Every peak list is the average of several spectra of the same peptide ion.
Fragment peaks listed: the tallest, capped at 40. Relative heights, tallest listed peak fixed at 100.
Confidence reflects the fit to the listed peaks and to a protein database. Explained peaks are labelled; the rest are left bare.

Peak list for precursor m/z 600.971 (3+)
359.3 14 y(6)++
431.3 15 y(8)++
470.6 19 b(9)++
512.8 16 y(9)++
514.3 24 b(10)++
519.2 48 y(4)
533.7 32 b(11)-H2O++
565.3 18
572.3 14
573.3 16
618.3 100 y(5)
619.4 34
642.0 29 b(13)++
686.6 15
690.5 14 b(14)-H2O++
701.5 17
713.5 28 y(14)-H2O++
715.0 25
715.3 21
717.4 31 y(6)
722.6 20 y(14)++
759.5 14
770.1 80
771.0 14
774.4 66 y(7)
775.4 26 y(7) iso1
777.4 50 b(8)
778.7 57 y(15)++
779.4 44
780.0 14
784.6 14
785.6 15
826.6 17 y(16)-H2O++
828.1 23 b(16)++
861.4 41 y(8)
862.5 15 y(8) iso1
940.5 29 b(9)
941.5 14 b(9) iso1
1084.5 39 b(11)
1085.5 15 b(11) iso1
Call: MIIGGFSAYSGVVDWAK
Confidence: 0.99
Mods: none
Elemental formula: C84H125N19O23S
Monoisotopic mass: 1799.8916 Da
Matched intensity: 69%
Cleavages seen: 9 of 16
Protein match: Serine hydroxymethyltransferase (glyA, P0A825)
Location: 169-185
Order not fixed by the main ion series: M1-I2, G4-A8, D14-A16

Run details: Species of origin: Escherichia coli. How were the ions fragmented? By CID. Low-resolution MS/MS; allow 0.5 m/z on fragment masses.